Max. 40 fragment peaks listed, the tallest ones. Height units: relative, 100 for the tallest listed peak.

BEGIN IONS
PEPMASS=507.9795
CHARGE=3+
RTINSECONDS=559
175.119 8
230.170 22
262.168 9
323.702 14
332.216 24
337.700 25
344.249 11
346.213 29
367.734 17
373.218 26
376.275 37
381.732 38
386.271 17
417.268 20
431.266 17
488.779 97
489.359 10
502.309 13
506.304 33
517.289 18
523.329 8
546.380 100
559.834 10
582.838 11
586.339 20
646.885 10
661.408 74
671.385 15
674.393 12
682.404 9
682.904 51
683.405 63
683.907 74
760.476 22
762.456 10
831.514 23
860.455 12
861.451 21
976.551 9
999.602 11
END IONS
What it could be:
* [TMT6plex]-RHPAAVDGLK[TMT6plex] (confidence 99%)
PTMs: a TMT 6/10/11-plex tag on the N-terminus and a TMT 6/10/11-plex tag on K10
Molecular formula: C62[13C]8H118N18[15N]2O17
Monoisotopic mass: 1520.9193 Da
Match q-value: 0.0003
From protein: AMP-dependent synthetase/ligase domain-containing protein (CTHT_0030170, G0S3P9)
Residues: 36-45
Protein's organism: Chaetomium thermophilum
Stretches of unproven order: P3-A4
Interpreted peaks: intact tag 230.17 | b2++ 262.17 | b4-NH3++ 337.70 | b4++ 346.21 | b5-NH3++ 373.22 | y1+ 376.28 | b5++ 381.73 | b1+ 386.27 | b6++ 431.27 | b7++ 488.78 | y2+ 489.36 | precursor-NH3+++ 502.31 | b2-NH3+ 506.30 | b8++ 517.29 | b2+ 523.33 | y3+ 546.38 | y9-H2O++ 559.83 | y4+ 661.41 | b4-NH3+ 674.39 | y5+ 760.48 | b5+ 762.46 | y6+ 831.51 | b7+ 976.55 | y8+ 999.60

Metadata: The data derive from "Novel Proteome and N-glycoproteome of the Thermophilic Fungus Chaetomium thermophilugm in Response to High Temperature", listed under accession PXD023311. Species of origin: Thermochaetoides thermophila. Experimental condition: strain: CGMCC 3.17990; material: mycelium; medium: CCM medium; time: 3 days growth; temperature: 30, 50 and 55 °C mixed in one TMT set; fraction: 13. The sample was digested using trypsin. Spectra were recorded on Q Exactive Plus using HCD fragmentation.